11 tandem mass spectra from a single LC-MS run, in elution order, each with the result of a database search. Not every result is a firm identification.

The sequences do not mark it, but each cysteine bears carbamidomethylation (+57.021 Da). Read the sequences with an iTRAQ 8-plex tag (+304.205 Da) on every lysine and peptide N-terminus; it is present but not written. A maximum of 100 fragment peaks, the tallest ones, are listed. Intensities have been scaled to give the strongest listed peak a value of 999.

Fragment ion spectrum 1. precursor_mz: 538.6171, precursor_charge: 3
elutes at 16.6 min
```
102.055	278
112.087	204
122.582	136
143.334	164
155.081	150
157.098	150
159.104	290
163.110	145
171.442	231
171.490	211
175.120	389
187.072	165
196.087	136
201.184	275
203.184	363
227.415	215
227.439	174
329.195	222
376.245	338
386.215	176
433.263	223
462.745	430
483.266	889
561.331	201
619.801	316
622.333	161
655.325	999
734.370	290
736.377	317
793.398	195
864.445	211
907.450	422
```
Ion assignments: 175.12 y1 +R | 329.20 y3 +PG | 386.22 y4 +G | 483.27 y5 +P | 462.75 y11++ | 619.80 y15++ | 376.25 b1 +A | 433.26 b2 +G | 561.33 b4 +AG | 622.33 y6-NH3 | 736.38 y8-NH3 | 793.40 y9-NH3 | 907.45 y11-NH3 | 155.08 internal PG | 187.07 internal GE | 102.06 imm E | 112.09 imm R-NH3
Possible identities: {"AGAGEGGGGGRPGPGR": "very likely"}
Modified residues: only the fixed ones | Chemical formula: C58[13C]7H108N25[15N]O22 | Precursor mass error: -2.6 ppm | Cleavages seen: 8 of 15

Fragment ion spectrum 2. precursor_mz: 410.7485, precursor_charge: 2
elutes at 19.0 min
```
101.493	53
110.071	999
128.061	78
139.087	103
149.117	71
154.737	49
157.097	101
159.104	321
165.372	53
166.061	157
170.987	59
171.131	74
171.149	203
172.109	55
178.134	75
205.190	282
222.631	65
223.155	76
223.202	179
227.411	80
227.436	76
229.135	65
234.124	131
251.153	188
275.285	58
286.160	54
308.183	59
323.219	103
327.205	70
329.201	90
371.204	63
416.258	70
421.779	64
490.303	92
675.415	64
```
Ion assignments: nothing assigned
Possible identities: unidentified

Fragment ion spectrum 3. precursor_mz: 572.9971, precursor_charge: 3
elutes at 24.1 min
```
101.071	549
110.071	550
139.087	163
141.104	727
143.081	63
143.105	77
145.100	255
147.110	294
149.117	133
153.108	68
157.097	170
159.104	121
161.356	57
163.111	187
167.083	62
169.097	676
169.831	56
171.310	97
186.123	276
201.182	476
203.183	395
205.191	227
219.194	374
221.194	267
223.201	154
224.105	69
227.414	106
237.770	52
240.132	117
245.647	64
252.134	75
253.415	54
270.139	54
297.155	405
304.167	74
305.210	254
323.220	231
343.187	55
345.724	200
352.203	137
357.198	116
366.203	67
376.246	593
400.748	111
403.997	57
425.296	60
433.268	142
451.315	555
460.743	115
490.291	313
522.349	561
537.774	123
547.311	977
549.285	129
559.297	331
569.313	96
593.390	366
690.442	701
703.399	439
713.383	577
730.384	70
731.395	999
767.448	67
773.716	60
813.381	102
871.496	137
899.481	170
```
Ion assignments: 451.32 y1 +K | 522.35 y2 +A | 593.39 y3 +A | 690.44 y4 +P | 345.72 y4++ | 376.25 b1 +A | 433.27 b2 +G | 490.29 b3 +G | 547.31 b4 +G | 731.40 b6 +PS | 899.48 b8 +PA | 713.38 b6-H2O | 703.40 a6 | 240.13 internal PAA | 297.16 internal PAQ | 101.07 imm Q | 305.21 whole tag
Possible identities: {"AGGGPSPAQPAAK": "near certain"}
Modified residues: only the fixed ones | Chemical formula: C61[13C]14H125N21[15N]2O22 | Precursor mass error: -5.0 ppm | Cleavages seen: 10 of 12

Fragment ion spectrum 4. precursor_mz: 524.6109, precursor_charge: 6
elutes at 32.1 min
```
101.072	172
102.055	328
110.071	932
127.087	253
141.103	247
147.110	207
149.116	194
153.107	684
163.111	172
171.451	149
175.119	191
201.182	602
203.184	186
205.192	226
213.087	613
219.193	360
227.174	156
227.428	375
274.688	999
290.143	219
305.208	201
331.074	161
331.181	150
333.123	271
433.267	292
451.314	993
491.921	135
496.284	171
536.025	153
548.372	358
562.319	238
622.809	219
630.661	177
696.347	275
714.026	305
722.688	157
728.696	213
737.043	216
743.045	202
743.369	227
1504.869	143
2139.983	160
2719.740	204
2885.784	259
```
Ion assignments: nothing assigned
Possible identities: not identified

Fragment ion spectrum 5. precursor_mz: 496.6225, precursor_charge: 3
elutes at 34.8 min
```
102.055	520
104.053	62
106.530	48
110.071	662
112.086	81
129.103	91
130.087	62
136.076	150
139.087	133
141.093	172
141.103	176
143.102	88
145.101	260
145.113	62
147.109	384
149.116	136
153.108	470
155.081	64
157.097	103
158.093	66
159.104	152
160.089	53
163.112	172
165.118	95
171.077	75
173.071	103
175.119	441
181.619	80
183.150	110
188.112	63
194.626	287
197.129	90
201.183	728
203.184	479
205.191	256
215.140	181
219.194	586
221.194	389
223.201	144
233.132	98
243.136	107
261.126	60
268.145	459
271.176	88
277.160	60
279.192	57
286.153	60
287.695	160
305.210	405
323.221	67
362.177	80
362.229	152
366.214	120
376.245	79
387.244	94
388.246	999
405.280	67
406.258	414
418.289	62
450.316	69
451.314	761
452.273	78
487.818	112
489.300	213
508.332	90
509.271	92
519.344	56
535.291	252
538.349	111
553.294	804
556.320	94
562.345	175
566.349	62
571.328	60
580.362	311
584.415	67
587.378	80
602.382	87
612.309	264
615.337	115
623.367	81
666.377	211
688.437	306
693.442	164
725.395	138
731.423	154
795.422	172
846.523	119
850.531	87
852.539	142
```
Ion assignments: 451.31 y1 +K | 580.36 y2 +E | 693.44 y3 +L | 406.26 b1 +T | 553.29 b2 +M(+15.99) | 666.38 b3 +L | 795.42 b4 +E | 562.35 y2-H2O | 602.38 b3-CH4SO | 731.42 b4-CH4SO | 102.06 imm E | 104.05 imm M | 305.21 whole tag
Possible identities: {"TM(+15.99)LELEK": "very likely"}
Modified residues: oxidation on M2 | Chemical formula: C51[13C]14H114N14[15N]2O20S | Precursor mass error: -4.7 ppm | Cleavages seen: 6 of 6

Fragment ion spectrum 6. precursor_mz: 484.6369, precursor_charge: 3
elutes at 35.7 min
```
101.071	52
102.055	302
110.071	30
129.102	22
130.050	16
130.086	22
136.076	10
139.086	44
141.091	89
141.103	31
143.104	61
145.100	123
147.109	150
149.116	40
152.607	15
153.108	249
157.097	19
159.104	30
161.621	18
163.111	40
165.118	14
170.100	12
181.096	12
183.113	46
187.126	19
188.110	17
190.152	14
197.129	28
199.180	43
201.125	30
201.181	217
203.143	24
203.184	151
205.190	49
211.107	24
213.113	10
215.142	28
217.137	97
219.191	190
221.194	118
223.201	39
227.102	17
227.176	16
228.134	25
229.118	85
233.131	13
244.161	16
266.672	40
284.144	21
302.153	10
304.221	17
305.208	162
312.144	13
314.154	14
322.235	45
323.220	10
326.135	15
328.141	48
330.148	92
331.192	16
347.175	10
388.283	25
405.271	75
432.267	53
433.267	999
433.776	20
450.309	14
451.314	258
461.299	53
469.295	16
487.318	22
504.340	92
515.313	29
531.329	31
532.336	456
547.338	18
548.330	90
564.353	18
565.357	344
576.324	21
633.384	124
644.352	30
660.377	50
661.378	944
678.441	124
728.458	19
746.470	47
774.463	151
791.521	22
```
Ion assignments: 451.31 y1 +K | 565.36 y2 +N | 678.44 y3 +L | 791.52 y4 +I | 433.27 b1 +Q | 532.34 b2 +V | 661.38 b3 +E | 774.46 b4 +I | 548.33 y2-NH3 | 515.31 b2-NH3 | 644.35 b3-NH3 | 405.27 a1 | 504.34 a2 | 633.38 a3 | 746.47 a4 | 199.18 internal IL-CO | 211.11 internal VE-H2O | 227.18 internal IL | 228.13 internal LN | 229.12 internal VE | 101.07 imm Q | 102.06 imm E | 305.21 whole tag
Possible identities: {"QVEILNK": "very likely"}
Modified residues: only the fixed ones | Chemical formula: C51[13C]14H114N16[15N]2O18 | Precursor mass error: -5.5 ppm | Cleavages seen: 6 of 6

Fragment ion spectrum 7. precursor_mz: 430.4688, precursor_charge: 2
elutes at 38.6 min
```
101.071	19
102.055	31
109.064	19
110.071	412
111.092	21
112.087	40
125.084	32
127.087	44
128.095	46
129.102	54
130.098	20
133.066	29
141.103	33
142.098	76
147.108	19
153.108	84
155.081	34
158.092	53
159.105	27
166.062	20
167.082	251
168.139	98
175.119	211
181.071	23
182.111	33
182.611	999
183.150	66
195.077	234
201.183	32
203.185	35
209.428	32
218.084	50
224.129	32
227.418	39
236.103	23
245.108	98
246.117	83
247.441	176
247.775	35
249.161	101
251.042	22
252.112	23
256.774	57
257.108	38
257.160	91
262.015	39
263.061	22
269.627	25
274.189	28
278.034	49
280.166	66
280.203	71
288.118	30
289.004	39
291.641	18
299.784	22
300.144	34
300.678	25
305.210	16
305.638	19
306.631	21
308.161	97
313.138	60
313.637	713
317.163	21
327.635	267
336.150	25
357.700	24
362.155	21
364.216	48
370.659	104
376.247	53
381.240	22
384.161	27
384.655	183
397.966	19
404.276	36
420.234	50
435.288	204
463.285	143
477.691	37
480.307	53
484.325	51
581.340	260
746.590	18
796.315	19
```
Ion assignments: nothing assigned
Possible identities: no reliable match

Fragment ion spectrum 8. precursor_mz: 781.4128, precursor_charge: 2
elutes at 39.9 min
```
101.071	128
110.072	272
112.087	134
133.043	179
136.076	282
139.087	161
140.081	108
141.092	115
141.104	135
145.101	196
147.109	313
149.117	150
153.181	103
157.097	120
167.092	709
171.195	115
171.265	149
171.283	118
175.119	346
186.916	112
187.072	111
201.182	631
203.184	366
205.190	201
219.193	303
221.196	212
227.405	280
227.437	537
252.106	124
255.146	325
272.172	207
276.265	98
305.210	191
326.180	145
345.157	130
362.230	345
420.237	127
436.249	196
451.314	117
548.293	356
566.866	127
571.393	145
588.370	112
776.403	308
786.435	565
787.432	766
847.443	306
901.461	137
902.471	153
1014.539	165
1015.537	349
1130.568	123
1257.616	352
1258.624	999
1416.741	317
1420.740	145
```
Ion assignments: 175.12 y1 +R | 272.17 y2 +P | 786.44 y7 | 901.46 y8 +D | 1014.54 y9 +I | 362.23 b1 +G | 548.29 b3 +AD | 776.40 b5 +ID | 847.44 b6 +A | 255.15 y2-NH3 | 326.18 y3-NH3 | 345.16 internal ALC | 112.09 imm R-NH3 | 133.04 imm C(cam) | 305.21 whole tag | 902.47 y8 iso1
Possible identities: {"GADIDALCVAPR": "very likely"}
Modified residues: only the fixed ones | Chemical formula: C59[13C]7H112N19[15N]O21S | Precursor mass error: -8.1 ppm | Cleavages seen: 7 of 11

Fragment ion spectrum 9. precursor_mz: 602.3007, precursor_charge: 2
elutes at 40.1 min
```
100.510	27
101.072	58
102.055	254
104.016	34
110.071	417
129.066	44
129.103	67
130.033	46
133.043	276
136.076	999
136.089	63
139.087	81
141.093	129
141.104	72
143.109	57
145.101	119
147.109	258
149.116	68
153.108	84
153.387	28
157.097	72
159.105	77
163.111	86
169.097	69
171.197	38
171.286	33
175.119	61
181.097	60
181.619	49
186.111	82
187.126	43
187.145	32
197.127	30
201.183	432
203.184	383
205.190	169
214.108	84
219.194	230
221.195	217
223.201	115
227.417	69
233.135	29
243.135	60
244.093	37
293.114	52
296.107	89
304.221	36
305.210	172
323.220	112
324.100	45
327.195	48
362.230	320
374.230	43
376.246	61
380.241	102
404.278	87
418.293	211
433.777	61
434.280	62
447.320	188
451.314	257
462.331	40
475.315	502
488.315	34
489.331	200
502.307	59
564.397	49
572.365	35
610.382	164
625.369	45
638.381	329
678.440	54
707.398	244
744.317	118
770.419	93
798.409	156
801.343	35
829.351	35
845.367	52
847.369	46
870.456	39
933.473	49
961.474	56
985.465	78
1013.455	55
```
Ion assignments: nothing assigned
Possible identities: no confident match

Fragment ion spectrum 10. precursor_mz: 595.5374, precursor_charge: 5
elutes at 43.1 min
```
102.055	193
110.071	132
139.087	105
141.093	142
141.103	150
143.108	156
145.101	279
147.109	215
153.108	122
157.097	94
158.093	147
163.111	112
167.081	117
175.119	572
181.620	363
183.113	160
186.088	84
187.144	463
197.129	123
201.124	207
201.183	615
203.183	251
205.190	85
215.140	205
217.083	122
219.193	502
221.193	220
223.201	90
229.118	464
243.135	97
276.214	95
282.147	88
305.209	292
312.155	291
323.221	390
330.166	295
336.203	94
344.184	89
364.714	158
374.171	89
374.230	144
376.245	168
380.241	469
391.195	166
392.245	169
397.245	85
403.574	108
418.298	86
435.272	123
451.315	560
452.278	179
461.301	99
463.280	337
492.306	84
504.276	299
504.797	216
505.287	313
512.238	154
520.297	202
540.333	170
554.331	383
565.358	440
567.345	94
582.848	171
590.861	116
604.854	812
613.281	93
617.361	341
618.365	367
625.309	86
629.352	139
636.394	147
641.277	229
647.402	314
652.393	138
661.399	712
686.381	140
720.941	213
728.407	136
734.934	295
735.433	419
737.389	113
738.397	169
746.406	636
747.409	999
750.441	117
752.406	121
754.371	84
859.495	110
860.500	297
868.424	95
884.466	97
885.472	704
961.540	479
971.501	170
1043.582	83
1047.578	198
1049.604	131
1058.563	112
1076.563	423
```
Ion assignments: nothing assigned
Possible identities: unassigned

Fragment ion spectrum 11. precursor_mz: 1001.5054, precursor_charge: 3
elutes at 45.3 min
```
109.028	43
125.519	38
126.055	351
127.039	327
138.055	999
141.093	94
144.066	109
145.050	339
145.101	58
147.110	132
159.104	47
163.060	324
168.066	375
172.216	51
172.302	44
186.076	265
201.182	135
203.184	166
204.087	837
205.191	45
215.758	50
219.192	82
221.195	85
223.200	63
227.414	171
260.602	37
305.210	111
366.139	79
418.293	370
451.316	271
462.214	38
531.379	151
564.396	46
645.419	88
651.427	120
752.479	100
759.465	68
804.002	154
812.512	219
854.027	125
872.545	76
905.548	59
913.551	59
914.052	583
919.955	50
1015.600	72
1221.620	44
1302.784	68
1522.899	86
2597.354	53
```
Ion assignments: nothing assigned
Possible identities: not identified

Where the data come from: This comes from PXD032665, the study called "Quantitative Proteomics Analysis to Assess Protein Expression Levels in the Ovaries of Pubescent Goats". Sample from Capra hircus. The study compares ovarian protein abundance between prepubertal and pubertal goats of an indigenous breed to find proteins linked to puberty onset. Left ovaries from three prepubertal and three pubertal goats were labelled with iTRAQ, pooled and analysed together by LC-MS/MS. Conditions of this sample: strain: Anhui white goat; material: ovary; itraq mix: prepubertal and pubertal ovaries. The enzyme used for digestion was trypsin. Analysis was carried out on Q Exactive HF.